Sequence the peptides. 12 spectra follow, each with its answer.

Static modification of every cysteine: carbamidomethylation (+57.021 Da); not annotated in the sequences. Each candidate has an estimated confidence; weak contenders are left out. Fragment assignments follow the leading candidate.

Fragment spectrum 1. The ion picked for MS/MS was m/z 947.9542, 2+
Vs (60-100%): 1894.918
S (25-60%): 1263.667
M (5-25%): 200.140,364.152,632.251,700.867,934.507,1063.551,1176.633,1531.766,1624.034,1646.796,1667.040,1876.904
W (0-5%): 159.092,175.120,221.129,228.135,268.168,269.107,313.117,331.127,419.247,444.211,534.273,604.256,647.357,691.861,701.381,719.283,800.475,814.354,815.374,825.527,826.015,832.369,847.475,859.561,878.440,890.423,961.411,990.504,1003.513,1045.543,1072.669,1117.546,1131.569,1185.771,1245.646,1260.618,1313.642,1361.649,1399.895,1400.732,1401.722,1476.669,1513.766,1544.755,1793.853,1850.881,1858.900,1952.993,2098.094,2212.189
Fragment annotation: 175.12 -> y1 | 419.25 -> y3 | 534.27 -> y4 | 647.36 -> y5 | 847.48 -> y7 | 934.51 -> y8 | 1063.55 -> y9 | 1176.63 -> y10 | 1263.67 -> y11 | 1400.73 -> y12 | 700.87 -> y12 2+ | 1531.77 -> y13 | 1646.80 -> y14 | 1793.85 -> y15 | 364.15 -> b3 | 632.25 -> b5 | 719.28 -> b6 | 832.37 -> b7 | 961.41 -> b8 | 1361.65 -> b12 | 1476.67 -> b13 | 1045.54 -> y9-H2O | 1245.65 -> y11-H2O | 691.86 -> y12-H2O 2+ | 1513.77 -> y13-H2O | 814.35 -> b7-H2O | 221.13 -> a2 | 604.26 -> a5 | 1894.92 -> prec
Peptide: TFDMHSLESSLIDIMR [99%]

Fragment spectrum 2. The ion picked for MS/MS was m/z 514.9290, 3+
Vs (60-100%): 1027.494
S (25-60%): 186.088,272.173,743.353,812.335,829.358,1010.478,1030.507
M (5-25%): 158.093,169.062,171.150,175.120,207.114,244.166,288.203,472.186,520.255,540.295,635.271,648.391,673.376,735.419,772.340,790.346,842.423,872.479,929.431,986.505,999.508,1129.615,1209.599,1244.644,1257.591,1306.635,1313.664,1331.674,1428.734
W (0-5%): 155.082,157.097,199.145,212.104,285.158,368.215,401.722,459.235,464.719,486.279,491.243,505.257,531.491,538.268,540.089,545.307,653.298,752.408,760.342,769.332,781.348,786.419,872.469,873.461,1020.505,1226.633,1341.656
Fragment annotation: 175.12 -> y1 | 648.39 -> y5 | 735.42 -> y6 | 368.22 -> y6 2+ | 872.47 -> y7 | 486.28 -> y8 2+ | 1129.62 -> y10 | 1244.64 -> y11 | 1331.67 -> y12 | 1428.73 -> y13 | 212.10 -> b2 | 158.09 -> y1-NH3 | 1226.63 -> y11-H2O | 1313.66 -> y12-H2O | 653.30 -> b7-H2O | 790.35 -> b8-H2O
Peptide: NPSDSAVHSPFTKR [99%]

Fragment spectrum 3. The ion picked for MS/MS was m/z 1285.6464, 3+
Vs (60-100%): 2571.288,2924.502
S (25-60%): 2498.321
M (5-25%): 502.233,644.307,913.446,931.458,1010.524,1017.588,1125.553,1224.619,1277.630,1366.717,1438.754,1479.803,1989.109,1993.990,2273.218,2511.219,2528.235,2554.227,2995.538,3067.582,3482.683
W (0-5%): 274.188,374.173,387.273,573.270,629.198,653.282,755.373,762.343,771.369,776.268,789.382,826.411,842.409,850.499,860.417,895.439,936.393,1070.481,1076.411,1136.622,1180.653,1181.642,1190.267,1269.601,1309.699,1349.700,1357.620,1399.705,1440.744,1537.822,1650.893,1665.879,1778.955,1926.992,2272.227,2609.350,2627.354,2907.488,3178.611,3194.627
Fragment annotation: 850.50 -> y8 | 1010.52 -> y9 | 1125.55 -> y10 | 1224.62 -> y11 | 1438.75 -> y13 | 1537.82 -> y14 | 1665.88 -> y15 | 1778.96 -> y16 | 1989.11 -> y18 | 2272.23 -> y21 | 1136.62 -> y21 2+ | 2498.32 -> y23 | 2627.35 -> y24 | 1349.70 -> y25 2+ | 2924.50 -> y27 | 2995.54 -> y28 | 3194.63 -> y30 | 789.38 -> b7 | 860.42 -> b8 | 931.46 -> b9 | 1357.62 -> b13 | 2609.35 -> y24-H2O | 2907.49 -> y27-NH3 | 771.37 -> b7-H2O | 842.41 -> b8-H2O | 913.45 -> b9-H2O | 374.17 -> internal PEF | 502.23 -> internal PEFQ | 573.27 -> internal PEFQA | 644.31 -> internal PEFQAA | 653.28 -> internal PEAEPE
Peptide: SSLPEFQAAPEAEPEPGEPLLQVTLVDCPGHASLIR [90%]

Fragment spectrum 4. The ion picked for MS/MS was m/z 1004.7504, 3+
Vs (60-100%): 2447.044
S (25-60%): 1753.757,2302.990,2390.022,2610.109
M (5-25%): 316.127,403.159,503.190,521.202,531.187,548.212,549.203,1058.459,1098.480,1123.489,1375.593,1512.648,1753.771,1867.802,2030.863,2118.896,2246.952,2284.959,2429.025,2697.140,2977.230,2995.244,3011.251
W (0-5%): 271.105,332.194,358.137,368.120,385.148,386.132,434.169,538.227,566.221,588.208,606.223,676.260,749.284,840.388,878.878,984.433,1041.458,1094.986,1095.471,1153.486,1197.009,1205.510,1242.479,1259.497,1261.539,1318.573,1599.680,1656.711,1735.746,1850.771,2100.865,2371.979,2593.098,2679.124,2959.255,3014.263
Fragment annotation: 332.19 -> y3 | 840.39 -> y9 | 984.43 -> y11 | 1041.46 -> y12 | 1098.48 -> y13 | 1261.54 -> y14 | 1318.57 -> y15 | 1375.59 -> y16 | 1512.65 -> y17 | 1599.68 -> y18 | 1656.71 -> y19 | 1753.76 -> y20 | 1867.80 -> y21 | 2030.86 -> y22 | 1094.99 -> y24 2+ | 1123.49 -> y25 2+ | 2302.99 -> y26 | 2390.02 -> y27 | 2447.04 -> y28 | 2610.11 -> y29 | 2697.14 -> y30 | 316.13 -> b4 | 403.16 -> b5 | 566.22 -> b6 | 1259.50 -> b14 | 1735.75 -> y20-H2O | 1850.77 -> y21-NH3 | 2100.87 -> y23-NH3 | 2284.96 -> y26-H2O | 2371.98 -> y27-H2O | 2429.03 -> y28-H2O | 2593.10 -> y29-NH3 | 2679.12 -> y30-H2O | 385.15 -> b5-H2O | 386.13 -> b5-NH3 | 548.21 -> b6-H2O | 549.20 -> b6-NH3 | 606.22 -> b7-NH3 | 749.28 -> b9-H2O | 1242.48 -> b14-NH3 | 538.23 -> a6
Peptide: SGGNSYGSGGASYNPGSHGGYGGGSGGGSSYQGK [99%]

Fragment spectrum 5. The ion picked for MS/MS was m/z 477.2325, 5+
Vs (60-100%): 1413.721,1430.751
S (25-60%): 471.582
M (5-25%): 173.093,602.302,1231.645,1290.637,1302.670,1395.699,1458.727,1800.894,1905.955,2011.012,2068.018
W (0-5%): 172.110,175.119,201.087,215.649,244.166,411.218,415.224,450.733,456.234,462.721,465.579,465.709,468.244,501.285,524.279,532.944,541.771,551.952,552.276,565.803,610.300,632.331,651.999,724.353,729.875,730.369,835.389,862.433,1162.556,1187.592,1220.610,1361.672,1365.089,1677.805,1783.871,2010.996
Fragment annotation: 632.33 -> y6 | 862.43 -> y8 | 524.28 -> y10 2+ | 1162.56 -> y11 | 610.30 -> y12 2+ | 1290.64 -> y13 | 1361.67 -> y14 | 1458.73 -> y15 | 729.88 -> y15 2+ | 652.00 -> y21 3+ | 2011.00 -> y22 | 2068.02 -> y23 | 201.09 -> b2 | 462.72 -> b12 2+ | 835.39 -> b11-H2O | 173.09 -> a2
Peptide: AEGGGGGGRPGAPAAGDGKTEQKGGDK [90%]

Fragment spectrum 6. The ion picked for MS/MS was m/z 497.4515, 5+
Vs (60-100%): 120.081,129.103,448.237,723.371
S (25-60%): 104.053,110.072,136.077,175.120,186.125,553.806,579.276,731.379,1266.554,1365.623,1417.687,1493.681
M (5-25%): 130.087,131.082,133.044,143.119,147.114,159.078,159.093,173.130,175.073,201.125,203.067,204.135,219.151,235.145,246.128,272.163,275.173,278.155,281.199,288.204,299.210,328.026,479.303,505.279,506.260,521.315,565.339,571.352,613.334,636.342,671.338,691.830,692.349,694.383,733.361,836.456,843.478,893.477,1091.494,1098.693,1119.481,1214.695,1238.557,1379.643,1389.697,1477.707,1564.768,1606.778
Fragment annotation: 175.12 -> y1 | 288.20 -> y2 | 448.24 -> y3 | 579.28 -> y4 | 186.13 -> b2 | 299.21 -> b3 | 1417.69 -> b13 | 1564.77 -> b14 | 281.20 -> b3-H2O | 1389.70 -> a13 | 104.05 -> imm(M) | 110.07 -> imm(H) | 120.08 -> imm(F) | 133.04 -> imm(C(cam))
Peptide: GKLPGQERPSDDHFVQIMCIR [90%]

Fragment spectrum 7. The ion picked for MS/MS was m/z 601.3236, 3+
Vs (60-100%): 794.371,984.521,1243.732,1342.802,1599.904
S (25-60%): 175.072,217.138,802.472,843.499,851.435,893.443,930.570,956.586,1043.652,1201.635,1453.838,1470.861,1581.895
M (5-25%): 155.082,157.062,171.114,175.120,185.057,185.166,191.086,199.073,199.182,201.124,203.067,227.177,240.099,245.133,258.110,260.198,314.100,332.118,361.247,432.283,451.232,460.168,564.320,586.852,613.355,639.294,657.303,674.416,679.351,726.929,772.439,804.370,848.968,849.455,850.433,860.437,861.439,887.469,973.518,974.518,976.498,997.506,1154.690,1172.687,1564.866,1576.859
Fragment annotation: 260.20 -> y2 | 361.25 -> y3 | 432.28 -> y4 | 674.42 -> y6 | 802.47 -> y7 | 930.57 -> y8 | 1043.65 -> y9 | 1172.69 -> y10 | 586.85 -> y10 2+ | 1243.73 -> y11 | 1342.80 -> y12 | 1470.86 -> y13 | 1599.90 -> y14 | 203.07 -> b2 | 460.17 -> b4 | 1154.69 -> y10-H2O | 1453.84 -> y13-NH3 | 726.93 -> y13-H2O 2+ | 1581.90 -> y14-H2O | 185.06 -> b2-H2O | 314.10 -> b3-H2O | 175.07 -> a2 | 171.11 -> internal VA | 240.10 -> internal EQ-H2O | 258.11 -> internal EQ
Peptide: DSEQVAELKQELATLK [99%]

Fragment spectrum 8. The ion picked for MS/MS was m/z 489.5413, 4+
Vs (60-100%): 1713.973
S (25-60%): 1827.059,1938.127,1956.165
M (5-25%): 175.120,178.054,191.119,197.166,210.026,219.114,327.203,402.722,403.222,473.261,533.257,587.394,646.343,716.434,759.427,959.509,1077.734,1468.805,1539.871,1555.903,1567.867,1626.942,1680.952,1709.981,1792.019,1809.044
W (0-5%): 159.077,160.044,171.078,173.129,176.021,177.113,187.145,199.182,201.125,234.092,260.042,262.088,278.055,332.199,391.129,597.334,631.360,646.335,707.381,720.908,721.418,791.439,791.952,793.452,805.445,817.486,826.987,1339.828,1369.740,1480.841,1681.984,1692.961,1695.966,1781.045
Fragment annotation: 173.13 -> y3 2+ | 1077.73 -> y9 | 1339.83 -> y11 | 1555.90 -> y13 | 1626.94 -> y14 | 1713.97 -> y15 | 1827.06 -> y16 | 1709.98 -> b15 | 1809.04 -> b16 | 1695.97 -> y15-H2O | 1692.96 -> b15-NH3 | 1792.02 -> b16-NH3 | 1681.98 -> a15 | 1781.05 -> a16
Peptide: KISASEFDRPLRPIVVK [98%]

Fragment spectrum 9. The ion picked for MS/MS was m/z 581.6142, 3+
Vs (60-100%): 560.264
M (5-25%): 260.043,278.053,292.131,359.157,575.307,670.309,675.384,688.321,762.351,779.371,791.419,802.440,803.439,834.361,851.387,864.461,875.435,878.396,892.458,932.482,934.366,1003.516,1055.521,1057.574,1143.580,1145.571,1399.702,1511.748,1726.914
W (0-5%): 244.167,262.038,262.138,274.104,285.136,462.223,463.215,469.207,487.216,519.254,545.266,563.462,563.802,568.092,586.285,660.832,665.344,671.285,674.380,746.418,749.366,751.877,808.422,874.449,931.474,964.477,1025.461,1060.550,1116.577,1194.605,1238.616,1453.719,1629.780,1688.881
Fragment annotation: 463.22 -> y3 | 560.26 -> y4 | 688.32 -> y5 | 851.39 -> y6 | 964.48 -> y7 | 545.27 -> b5 | 779.37 -> b7 | 892.46 -> b8 | 1055.52 -> b9 | 834.36 -> y6-NH3 | 762.35 -> b7-NH3 | 874.45 -> b8-H2O | 875.44 -> b8-NH3 | 519.25 -> b9-H2O 2+ | 864.46 -> a8 | 292.13 -> internal YQ
Peptide: SKNQSSFIYQPCQR [90%]

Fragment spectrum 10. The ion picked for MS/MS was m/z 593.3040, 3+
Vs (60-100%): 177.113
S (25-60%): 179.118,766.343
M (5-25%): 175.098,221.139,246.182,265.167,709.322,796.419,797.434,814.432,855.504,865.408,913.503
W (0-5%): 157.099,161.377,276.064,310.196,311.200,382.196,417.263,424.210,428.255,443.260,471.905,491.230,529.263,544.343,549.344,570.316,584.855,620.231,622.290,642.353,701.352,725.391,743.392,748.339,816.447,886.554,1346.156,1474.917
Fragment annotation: 246.18 -> y2 | 622.29 -> y5 | 709.32 -> y6 | 766.34 -> y7 | 865.41 -> y8 | 382.20 -> b3 | 529.26 -> b4 | 642.35 -> b5 | 743.39 -> b6 | 814.43 -> b7 | 913.50 -> b8 | 748.34 -> y7-H2O | 424.21 -> y8-H2O 2+ | 725.39 -> b6-H2O | 796.42 -> b7-H2O | 157.10 -> internal VG | 276.06 -> internal CD
Peptide: MLHFLTAVVGSTCDVK [99%]

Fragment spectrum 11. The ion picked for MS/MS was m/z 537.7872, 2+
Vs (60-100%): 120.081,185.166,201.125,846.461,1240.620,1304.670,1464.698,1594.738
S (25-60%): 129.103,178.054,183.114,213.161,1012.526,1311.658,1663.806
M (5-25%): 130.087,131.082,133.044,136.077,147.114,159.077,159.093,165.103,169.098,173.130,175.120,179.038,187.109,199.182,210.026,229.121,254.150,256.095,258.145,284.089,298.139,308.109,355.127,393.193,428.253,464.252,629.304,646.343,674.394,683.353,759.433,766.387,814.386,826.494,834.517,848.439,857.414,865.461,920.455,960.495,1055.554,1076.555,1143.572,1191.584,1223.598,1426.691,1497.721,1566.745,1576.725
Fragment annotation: 147.11 -> y1 | 646.34 -> y5 | 759.43 -> y6 | 846.46 -> y7 | 229.12 -> b2 | 129.10 -> y1-H2O | 130.09 -> y1-NH3 | 258.15 -> y2-NH3 | 298.14 -> b3-H2O | 201.13 -> a2
Peptide: DLSLEEIQK [99%]

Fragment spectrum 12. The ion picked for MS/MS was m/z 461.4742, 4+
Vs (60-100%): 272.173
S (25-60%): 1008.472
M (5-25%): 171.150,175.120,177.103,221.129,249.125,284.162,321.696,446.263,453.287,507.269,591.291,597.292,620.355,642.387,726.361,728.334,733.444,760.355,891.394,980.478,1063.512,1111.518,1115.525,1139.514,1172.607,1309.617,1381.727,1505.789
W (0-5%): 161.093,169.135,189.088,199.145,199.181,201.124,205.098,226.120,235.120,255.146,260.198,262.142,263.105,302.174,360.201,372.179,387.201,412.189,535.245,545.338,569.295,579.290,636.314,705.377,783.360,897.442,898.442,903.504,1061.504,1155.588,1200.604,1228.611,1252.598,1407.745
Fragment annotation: 175.12 -> y1 | 272.17 -> y2 | 387.20 -> y3 | 591.29 -> y5 | 249.13 -> b2 | 412.19 -> b3 | 783.36 -> b6 | 1008.47 -> b8 | 1139.51 -> b9 | 1252.60 -> b10 | 1309.62 -> b11 | 255.15 -> y2-NH3 | 221.13 -> a2 | 980.48 -> a8 | 1111.52 -> a9 | 177.10 -> internal GF-CO | 205.10 -> internal GF | 226.12 -> internal PQ | 235.12 -> internal PH | 263.11 -> internal FD | 372.18 -> internal PHH | 535.25 -> internal YPHH | 597.29 -> internal PHHPQ | 728.33 -> internal PHHPQM
Peptide: TFYPHHPQMLGFDPR [99%]

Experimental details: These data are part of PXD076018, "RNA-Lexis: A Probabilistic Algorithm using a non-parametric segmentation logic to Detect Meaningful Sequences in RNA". Source species: Homo sapiens. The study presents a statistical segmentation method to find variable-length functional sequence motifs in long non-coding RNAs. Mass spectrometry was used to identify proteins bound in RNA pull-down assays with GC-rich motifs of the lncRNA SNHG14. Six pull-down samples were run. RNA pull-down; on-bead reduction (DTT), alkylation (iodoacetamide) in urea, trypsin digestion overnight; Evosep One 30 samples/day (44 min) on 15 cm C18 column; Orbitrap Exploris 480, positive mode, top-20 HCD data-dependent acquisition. The protease used was trypsin. MS/MS acquired on Orbitrap Exploris 480. Fragments with a clear isotope pattern were recalculated as singly charged ions.